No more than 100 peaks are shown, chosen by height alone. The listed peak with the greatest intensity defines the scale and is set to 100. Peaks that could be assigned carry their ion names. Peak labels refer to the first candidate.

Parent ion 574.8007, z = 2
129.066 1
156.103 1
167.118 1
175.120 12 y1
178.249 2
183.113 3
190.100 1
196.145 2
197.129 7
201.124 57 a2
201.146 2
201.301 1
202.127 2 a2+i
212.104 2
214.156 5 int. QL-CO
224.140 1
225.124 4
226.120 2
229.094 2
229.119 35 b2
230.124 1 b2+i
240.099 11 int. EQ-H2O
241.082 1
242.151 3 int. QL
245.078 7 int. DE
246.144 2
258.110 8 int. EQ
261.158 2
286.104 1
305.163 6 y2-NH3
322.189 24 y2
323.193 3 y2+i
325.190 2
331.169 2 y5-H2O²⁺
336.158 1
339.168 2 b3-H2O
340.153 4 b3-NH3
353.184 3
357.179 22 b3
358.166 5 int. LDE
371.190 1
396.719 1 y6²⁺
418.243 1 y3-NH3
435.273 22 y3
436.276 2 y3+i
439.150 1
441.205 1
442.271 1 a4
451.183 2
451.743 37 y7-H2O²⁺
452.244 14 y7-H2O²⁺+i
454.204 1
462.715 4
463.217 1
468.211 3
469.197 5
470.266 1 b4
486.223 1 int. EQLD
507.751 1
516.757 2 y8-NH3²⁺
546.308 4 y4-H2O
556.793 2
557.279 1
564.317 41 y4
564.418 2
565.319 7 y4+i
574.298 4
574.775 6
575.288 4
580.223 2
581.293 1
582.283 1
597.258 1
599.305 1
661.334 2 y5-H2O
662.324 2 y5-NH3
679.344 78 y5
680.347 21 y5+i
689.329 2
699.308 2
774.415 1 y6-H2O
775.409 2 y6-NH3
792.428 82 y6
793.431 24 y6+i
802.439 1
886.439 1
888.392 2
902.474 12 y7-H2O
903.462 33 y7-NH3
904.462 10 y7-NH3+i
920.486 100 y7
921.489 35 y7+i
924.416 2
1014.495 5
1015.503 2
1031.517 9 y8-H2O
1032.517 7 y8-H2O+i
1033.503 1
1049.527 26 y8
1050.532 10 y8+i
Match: VEQLDEIFR, probability 0.99
Share of listed intensity explained: 88%
Cleavages seen: 8 of 8
Organism: Caenorhabditis elegans
Measured neutral mass: 1147.587 Da

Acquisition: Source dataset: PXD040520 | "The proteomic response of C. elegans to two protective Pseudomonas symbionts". In terms of species, the sample is from Caenorhabditis elegans. Protein cleavage by trypsin. Instrument used: Orbitrap Fusion Lumos. Fragmentation used: HCD.